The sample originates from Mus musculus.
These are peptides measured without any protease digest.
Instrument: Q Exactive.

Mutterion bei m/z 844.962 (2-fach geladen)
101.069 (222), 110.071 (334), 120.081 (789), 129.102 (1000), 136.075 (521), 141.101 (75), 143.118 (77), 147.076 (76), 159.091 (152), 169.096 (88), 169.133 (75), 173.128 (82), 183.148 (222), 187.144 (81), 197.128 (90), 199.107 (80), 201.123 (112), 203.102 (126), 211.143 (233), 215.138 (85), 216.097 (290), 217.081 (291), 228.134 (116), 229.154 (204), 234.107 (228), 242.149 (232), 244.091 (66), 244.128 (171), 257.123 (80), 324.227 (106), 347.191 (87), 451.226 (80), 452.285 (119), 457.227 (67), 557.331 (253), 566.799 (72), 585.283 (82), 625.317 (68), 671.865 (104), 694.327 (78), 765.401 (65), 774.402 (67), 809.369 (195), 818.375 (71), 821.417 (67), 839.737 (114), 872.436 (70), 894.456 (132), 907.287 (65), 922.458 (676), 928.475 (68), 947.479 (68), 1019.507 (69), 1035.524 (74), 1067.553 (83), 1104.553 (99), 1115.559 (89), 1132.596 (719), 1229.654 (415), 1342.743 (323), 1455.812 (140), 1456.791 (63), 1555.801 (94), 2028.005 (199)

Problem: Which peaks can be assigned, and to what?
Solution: y2 = 234.107, y3 = 347.191, y5 = 557.331, b2 = 217.081, b7 = 809.369, b8 = 922.458, b9 = 1019.507, b10 = 1132.596, b10++ = 566.799, b11 = 1229.654, b12 = 1342.743, b12++ = 671.865, b13 = 1455.812, y2-H2O = 216.097, b10-NH3 = 1115.559, int. LPL = 324.227, int. PLLQ = 452.285, imm Q = 101.069, imm H = 110.071

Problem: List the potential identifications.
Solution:
1) TDVENLHLPLPLLQS (very strong, 99%)

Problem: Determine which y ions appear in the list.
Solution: y2, y3 and y5.

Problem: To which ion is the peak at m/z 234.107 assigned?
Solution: At m/z 234.107 the ion is y2, which denotes the last 2 residues (QS), charge 1+.

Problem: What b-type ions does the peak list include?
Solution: b2, b7, b8, b9, b10, b11, b12 and b13.

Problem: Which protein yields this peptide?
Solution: Beta-casein (CSN2, P02666, Bos taurus), residues 143 to 157.